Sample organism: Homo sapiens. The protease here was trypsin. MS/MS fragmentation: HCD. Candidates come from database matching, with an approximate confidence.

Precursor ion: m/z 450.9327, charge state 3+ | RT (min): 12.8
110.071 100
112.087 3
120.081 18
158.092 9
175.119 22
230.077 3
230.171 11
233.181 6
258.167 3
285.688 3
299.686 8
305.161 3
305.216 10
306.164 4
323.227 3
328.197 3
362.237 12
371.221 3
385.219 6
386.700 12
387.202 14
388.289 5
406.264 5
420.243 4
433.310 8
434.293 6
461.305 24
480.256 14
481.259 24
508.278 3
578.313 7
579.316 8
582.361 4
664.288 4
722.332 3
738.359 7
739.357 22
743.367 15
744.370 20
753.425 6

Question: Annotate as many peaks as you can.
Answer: immonium H 110.071 | b3^2 299.686 | tag ion 305.216 | b4^2 328.197 | b1 362.237 | b5^2 385.219 | a2 433.310 | y1-NH3 434.293 | b2 461.305 | y2 582.361 | y4 753.425

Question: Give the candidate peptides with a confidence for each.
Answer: [TMTpro]-GVHGNMK[TMTpro], confident, 98%

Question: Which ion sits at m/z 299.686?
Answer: That's b3^2 at m/z 299.686, in other words the first 3 residues (GVH), charge 2+.

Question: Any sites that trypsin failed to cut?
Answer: Count: 0.